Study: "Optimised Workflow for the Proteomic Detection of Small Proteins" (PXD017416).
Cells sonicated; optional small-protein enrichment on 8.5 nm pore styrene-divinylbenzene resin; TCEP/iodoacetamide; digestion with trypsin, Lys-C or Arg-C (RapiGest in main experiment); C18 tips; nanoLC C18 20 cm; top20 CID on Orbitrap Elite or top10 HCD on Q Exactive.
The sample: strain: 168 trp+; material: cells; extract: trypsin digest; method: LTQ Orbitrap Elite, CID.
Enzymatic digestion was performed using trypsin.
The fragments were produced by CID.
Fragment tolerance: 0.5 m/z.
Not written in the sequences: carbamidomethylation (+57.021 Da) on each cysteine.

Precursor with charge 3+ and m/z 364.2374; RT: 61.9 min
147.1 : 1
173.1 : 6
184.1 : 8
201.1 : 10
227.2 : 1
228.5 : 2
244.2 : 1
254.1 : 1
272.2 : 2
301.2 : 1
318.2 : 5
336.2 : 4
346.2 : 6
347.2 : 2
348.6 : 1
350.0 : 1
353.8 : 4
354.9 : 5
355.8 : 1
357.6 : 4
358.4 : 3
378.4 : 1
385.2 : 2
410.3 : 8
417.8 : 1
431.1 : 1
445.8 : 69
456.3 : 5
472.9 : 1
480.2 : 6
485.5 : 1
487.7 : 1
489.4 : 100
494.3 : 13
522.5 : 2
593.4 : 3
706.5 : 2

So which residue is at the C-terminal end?
K, that is, lysine.

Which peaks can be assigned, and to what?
{"456.3": "y(4)", "593.4": "y(5)", "706.5": "y(6)", "353.8": "y(6)++", "410.3": "y(7)++", "445.8": "y(8)++", "489.4": "y(9)++", "201.1": "b(2)", "318.2": "b(6)++", "173.1": "a(2)"}

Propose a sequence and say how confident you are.
- ISALLHPLVK, probability 99%